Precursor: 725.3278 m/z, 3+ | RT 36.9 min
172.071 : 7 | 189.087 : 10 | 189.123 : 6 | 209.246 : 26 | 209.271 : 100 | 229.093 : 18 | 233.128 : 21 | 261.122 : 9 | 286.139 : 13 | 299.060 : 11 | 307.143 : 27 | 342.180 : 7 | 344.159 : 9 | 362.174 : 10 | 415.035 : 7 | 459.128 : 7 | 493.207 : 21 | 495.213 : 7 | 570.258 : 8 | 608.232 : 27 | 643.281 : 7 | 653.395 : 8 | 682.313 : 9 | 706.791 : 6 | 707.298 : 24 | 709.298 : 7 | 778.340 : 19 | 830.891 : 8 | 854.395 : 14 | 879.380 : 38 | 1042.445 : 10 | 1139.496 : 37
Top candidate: NGGIQTEATYPYTAVDGEC[Carbamidomethyl]K
Probability: 99%
Mods: carbamidomethylation on C19
Molecular formula: C92H140N24O35S
Theoretical neutral mass: 2172.9634 Da
Share of listed intensity explained: 62%
Bond coverage: 11 of 19
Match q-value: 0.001
Protein match: Cysteine protease (DDB_G0291191, Q54F16)
Residues: 212-231
Species: Dictyostelium discoideum
Fragment ions: y2 307.143, y4 493.207, y5 608.232, y6 707.298, y7 778.340, y8 879.380, y9 1042.445, y10 1139.496, y10²⁺ 570.258, b2 172.071, b3 229.093, b4 342.180, y11-NH3²⁺ 643.281, b7-H2O 682.313, b9-H2O 854.395, int. YP-CO 233.128, int. YP 261.122, int. AVD 286.139, int. TYP-H2O 344.159, int. TYP 362.174

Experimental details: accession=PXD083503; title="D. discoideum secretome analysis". Derived from Dictyostelium discoideum. The sample: material: culture supernatant (secretome); treatment: starvation; time: 6 h; medium: phosphate buffer-sorbitol with 100 µM CaCl2. The enzyme used for digestion was trypsin. Analysis was carried out on Q Exactive.